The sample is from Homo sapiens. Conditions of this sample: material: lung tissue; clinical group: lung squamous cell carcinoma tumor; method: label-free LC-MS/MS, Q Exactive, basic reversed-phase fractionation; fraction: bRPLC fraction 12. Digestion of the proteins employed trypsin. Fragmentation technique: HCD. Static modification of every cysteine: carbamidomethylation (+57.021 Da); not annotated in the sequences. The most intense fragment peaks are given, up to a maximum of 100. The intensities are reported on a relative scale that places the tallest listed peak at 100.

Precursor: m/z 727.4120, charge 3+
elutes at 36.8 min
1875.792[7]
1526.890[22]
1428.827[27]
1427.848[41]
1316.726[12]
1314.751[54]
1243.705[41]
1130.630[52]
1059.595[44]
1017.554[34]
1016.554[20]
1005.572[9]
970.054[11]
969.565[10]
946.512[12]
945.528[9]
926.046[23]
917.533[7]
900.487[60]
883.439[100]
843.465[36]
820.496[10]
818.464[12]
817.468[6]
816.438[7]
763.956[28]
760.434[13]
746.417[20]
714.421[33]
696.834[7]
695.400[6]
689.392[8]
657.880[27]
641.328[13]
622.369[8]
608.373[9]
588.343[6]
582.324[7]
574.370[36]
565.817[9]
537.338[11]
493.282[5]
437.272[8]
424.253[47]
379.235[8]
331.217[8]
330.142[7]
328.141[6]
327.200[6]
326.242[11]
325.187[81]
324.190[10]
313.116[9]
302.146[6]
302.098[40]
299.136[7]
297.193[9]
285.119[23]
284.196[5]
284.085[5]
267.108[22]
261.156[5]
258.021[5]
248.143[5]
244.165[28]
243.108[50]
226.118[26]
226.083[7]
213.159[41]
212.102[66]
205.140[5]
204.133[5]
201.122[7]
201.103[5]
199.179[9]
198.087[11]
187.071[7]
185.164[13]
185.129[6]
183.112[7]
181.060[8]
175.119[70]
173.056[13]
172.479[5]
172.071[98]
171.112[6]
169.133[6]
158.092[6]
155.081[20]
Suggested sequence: [Carbamyl]-QASPNIVIALAGNKADLASKR 0.99
Modified residues: carbamylation on the N-terminus
Molecular formula: C93H162N30O30
Calculated mass: 2179.2073 Da
Bond coverage: 14 of 20
Protein: Ras-related protein Rab-5C (RAB5C, P51148)
Taxon: Homo sapiens
Order not fixed by the main ion series: P4-N5, G12-K14, L17-K20
Annotated peaks: y1-NH3 at 158.092; b1 at 172.071; y1 at 175.119; internal-IA at 185.129; internal-IV-CO at 185.164; internal-AD at 187.071; internal-PN at 212.102; internal-IV at 213.159; b2-NH3 at 226.083; b2 at 243.108; internal-VIA at 284.196; internal-SPN at 299.136; a3 at 302.146; b3-NH3 at 313.116; internal-PNI at 325.187; internal-IVI at 326.242; internal-NIV at 327.200; b3 at 330.142; internal-PNIV at 424.253; y9-NH3++ at 493.282; internal-PNIVI at 537.338; y11++ at 565.817; y5 at 574.370; internal-PNIVIA at 608.373; y12++ at 622.369; y13++ at 657.880; y6 at 689.392; y14++ at 714.421; b15++ at 746.417; y7 at 760.434; y15++ at 763.956; y16++ at 820.496; y18-NH3++ at 917.533; y18++ at 926.046; y19++ at 969.565; y10 at 1059.595; y11 at 1130.630; y12 at 1243.705; y13 at 1314.751; y14 at 1427.848; y15 at 1526.890